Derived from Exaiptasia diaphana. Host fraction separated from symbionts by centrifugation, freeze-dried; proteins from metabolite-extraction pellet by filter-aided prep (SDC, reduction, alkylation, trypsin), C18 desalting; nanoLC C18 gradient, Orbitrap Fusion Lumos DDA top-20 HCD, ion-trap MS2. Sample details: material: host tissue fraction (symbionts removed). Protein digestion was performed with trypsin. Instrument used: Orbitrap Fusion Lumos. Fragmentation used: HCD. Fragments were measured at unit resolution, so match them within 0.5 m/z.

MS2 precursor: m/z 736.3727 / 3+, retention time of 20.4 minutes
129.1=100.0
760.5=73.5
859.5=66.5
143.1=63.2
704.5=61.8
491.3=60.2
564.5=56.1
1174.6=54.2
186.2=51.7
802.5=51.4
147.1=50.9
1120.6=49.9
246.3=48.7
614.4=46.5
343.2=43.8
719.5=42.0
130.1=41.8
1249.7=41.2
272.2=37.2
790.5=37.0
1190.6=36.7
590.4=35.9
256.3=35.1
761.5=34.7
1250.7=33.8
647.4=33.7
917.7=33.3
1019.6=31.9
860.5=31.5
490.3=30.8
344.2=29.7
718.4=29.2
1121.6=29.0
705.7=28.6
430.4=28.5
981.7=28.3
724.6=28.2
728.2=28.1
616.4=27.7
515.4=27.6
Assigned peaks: 859.5 b7 | 430.4 b7++ | 917.7 b15++ | 860.5 b7 M+1
Ranking:
- EEWTESPLLVNPYYLPTR, 45%
- NAEMKDLWNALGSVSKTDVK via the M+1 peak, 10%
Neutral mass: 2206.096 Da